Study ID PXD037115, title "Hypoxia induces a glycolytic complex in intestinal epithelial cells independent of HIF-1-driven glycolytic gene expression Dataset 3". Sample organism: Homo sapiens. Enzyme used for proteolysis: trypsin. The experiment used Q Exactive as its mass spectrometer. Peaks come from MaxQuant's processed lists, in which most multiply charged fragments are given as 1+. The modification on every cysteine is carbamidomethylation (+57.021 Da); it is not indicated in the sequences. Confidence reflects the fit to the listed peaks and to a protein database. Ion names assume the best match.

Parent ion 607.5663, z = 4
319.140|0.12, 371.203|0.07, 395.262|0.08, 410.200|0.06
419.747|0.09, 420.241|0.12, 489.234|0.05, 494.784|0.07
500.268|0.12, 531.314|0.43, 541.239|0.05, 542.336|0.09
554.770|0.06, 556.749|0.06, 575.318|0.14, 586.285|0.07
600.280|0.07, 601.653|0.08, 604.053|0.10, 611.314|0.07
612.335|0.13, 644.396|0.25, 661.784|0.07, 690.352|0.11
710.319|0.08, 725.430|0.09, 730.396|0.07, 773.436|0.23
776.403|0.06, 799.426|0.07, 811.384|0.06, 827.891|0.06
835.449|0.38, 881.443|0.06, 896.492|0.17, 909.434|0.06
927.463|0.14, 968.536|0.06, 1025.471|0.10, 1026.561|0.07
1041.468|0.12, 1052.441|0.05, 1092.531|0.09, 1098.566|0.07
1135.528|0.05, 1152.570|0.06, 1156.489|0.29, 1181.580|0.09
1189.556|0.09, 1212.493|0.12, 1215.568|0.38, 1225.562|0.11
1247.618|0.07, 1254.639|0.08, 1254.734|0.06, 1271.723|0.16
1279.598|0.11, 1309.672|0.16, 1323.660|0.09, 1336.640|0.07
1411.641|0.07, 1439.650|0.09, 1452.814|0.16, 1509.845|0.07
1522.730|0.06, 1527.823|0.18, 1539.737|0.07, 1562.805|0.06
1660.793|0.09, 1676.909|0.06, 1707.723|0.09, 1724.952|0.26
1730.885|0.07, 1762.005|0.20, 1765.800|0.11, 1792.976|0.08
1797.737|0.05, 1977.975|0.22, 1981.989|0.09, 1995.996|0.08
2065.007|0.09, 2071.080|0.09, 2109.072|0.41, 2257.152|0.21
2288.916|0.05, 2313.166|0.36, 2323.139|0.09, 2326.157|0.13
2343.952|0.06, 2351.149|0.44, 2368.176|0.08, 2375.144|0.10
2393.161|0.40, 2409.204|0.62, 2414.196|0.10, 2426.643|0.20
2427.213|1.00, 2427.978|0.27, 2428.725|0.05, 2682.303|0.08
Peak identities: 531.31: y5; 644.40: y6 +I; 773.44: y7 +E; 494.78: y9 2+ +SK; 1271.72: y12 +PSV; 1539.74: y14 +D(+37.96)D; 1996.00: y18; 2109.07: y19 +I; 2313.17: y21 +GF; 319.14: b3 +NGF; 1041.47: b9; 1156.49: b10 +D; 1439.65: b13 +PSV; 827.89: b15 2+ +SK; 1977.98: y18-H2O; 661.78: b12-H2O 2+; 1765.80: b16-H2O; 2427.21: parent
Best candidate: NGFIQSLKDDPSVSKEILAEAK, carrying a potassium ion in place of a proton (+37.956 Da) at an undetermined site (0.40); alternatively other (0.60)
Observed mass: 2426.236 Da